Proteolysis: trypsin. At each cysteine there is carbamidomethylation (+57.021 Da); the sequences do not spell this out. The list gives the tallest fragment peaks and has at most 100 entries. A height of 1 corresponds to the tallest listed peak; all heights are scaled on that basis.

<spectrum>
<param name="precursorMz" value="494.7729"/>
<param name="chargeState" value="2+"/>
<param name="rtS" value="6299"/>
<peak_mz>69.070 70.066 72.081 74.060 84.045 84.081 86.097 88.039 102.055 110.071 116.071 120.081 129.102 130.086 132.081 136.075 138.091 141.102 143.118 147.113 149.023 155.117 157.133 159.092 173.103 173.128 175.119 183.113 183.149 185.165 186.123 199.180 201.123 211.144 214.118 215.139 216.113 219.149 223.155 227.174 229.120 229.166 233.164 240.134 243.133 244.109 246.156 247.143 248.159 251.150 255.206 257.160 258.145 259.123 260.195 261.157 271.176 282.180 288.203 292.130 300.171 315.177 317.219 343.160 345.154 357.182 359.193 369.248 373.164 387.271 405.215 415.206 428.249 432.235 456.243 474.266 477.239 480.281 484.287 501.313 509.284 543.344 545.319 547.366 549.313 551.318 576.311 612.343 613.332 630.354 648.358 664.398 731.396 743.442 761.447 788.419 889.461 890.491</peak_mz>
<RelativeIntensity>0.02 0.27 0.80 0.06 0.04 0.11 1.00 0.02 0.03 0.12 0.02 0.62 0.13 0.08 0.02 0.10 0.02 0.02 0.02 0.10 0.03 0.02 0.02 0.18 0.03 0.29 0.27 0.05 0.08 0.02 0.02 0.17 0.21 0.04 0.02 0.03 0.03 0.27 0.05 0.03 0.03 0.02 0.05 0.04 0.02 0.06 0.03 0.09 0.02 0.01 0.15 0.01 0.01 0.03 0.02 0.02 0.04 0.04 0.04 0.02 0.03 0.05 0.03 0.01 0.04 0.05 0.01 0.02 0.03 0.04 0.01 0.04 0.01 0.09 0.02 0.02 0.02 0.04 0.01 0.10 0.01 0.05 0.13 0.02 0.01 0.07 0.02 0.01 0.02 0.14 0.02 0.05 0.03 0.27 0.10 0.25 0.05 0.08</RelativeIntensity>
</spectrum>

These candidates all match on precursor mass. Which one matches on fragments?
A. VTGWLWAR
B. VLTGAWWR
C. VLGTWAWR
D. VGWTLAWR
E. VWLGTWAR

Pick A, VTGWLWAR. The b and y ions that match come to 9 for A, 2 for B, 3 for C, 4 for D and 4 for E.

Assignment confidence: 99%
Fragment annotation: 72.081 (Imm-V); 74.060 (Imm-T); 86.097 (Imm-L/I); 159.092 (Imm-W); 173.128 (a2); 175.119 (y1); 183.113 (b2-H2O); 201.123 (b2); 216.113 (internal GW-CO); 240.134 (b3-H2O); 244.109 (internal GW); 246.156 (y2); 258.145 (b3); 300.171 (internal WL); 345.154 (internal TGW); 415.206 (y3-NH3); 432.235 (y3); 545.319 (y4); 731.396 (y5); 788.419 (y6); 889.461 (y7)
Looks chimeric with: VFLENVIR, 2+, precursor 495.29. Ions: 247.143 (b2); 288.203 (y2); 387.271 (y3); 501.313 (y4); 630.354 (y5); 743.442 (y6)